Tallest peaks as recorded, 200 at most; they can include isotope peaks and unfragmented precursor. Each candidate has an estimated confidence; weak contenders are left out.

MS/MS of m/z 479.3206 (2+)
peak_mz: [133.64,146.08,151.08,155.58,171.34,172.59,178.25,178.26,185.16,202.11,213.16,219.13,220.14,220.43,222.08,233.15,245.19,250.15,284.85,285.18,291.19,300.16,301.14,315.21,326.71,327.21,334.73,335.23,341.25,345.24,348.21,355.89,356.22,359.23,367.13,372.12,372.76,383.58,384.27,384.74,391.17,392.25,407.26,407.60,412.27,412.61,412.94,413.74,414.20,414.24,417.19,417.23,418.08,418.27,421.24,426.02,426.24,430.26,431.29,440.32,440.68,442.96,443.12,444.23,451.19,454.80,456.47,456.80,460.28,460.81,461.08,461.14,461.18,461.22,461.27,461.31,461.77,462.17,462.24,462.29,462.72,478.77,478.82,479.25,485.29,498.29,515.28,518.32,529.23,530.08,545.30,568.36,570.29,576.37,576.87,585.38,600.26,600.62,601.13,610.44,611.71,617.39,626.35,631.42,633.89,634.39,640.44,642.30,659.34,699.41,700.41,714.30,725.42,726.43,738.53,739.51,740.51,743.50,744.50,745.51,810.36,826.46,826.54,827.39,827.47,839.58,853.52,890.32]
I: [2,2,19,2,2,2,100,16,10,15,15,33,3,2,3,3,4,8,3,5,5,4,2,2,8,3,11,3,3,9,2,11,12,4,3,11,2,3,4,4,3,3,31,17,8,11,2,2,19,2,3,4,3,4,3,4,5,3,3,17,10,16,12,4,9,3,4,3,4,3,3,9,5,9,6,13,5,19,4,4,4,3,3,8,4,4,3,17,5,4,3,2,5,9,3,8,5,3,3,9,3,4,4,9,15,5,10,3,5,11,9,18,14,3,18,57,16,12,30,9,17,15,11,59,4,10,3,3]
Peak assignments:
- 219.13: y2
- 431.29: y4
- 518.32: y5
- 617.39: y6
- 341.25: b3
- 440.32: b4
- 640.44: b6
- 739.51: b7
- 826.54: b8
- 220.14: y2 iso1
- 740.51: b7 iso1
Proposed peptides:
1. KVIVSLVSL - confident, 99%
Mods: none; Molecular formula: C45H84N10O12; Calculated monoisotopic mass: 956.6270 Da; Precursor mass error: -0.4 ppm; Bonds covered: 6 of 8; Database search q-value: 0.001; Organism: Homo sapiens; Order not fixed by the main ion series: K1-I3
Probable second peptide in the scan: DAINDANLL [z=2] - y2 245.19, b3 300.16, y3 359.23, b4 414.20, y4 430.26, b5 529.23, y5 545.30, b6 600.26, y6 659.34, b7 714.30, b8 827.39

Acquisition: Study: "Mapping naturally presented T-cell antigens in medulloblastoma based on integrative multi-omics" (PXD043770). Biological source: Homo sapiens. The analysis was done without digesting the sample with a protease. Mass spectrometer: Orbitrap Fusion Lumos. Fragmentation method: CID.